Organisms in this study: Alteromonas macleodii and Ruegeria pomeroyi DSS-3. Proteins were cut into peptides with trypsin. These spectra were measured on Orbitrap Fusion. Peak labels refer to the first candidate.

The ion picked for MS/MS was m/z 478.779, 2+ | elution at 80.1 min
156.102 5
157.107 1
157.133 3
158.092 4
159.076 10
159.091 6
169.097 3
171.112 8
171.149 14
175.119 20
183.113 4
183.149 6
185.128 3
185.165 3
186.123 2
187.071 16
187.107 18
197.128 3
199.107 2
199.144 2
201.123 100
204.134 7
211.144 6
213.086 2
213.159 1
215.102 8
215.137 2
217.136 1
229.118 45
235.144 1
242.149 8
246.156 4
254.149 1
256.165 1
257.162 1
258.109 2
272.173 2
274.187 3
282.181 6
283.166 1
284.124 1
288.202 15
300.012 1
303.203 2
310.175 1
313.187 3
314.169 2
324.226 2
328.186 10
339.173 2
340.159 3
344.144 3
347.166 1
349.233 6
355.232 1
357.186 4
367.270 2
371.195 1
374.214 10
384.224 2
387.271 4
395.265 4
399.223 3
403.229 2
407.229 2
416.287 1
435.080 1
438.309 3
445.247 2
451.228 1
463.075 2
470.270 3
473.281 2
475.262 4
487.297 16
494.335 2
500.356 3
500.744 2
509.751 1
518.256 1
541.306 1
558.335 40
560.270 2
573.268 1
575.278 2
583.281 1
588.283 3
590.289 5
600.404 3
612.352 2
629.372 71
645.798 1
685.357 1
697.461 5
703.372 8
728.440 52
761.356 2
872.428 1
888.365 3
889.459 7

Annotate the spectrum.
175.119 = y1 +R, 246.156 = y2 +A, 374.214 = y3 +Q, 487.297 = y4 +L, 558.335 = y5 +A, 629.372 = y6 +A, 728.440 = y7 +V, 229.118 = b2 +DI, 328.186 = b3 +V, 399.223 = b4 +A, 157.107 = y1-H2O, 158.092 = y1-NH3, 357.186 = y3-NH3, 541.306 = y5-NH3, 310.175 = b3-H2O, 201.123 = a2, 470.270 = precursor-NH3²⁺, 157.133 = internal AL-CO, 171.112 = internal VA, 185.128 = internal AL, 185.165 = internal IV-CO, 213.159 = internal IV, 242.149 = internal LQ, 256.165 = internal AAL, 313.187 = internal ALQ, 355.232 = internal IVAA, 384.224 = internal AALQ

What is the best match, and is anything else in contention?
DIVAALQAR
Certainty: 99%
Probable second peptide in the scan: DAAPLALVGK, charge 2, m/z 477.78; its peaks: 187.071 = b2, 204.134 = y2, 258.109 = b3, 303.203 = y3, 416.287 = y4, 600.404 = y6, 697.461 = y7